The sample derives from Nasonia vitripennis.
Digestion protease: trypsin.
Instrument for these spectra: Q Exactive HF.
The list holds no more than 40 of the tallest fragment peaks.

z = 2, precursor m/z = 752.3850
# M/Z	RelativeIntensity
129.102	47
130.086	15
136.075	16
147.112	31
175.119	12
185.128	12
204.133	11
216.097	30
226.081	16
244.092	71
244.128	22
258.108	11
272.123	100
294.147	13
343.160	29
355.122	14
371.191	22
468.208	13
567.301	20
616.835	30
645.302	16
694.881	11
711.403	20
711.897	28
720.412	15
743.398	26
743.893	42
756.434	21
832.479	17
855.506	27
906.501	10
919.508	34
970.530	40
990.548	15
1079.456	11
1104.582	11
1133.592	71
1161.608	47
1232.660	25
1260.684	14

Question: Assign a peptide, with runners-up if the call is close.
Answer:
- NEVGNASSTADLVVK (confidence 99%)

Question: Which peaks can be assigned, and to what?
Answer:
m/z 129.102: y1-H2O
m/z 130.086: y1-NH3
m/z 147.112: y1
m/z 216.097: a2
m/z 226.081: b2-H2O
m/z 244.092: b2
m/z 343.160: b3
m/z 832.479: y8
m/z 919.508: y9
m/z 990.548: y10
m/z 1104.582: y11
m/z 1161.608: y12
m/z 1260.684: y13

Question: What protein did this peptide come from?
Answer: Ig-like domain-containing protein (A0A7M7QQW0), residues 3235 to 3249; number of other genes with the same peptide: 10.

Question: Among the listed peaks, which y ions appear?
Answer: y1, y8, y9, y10, y11, y12 and y13.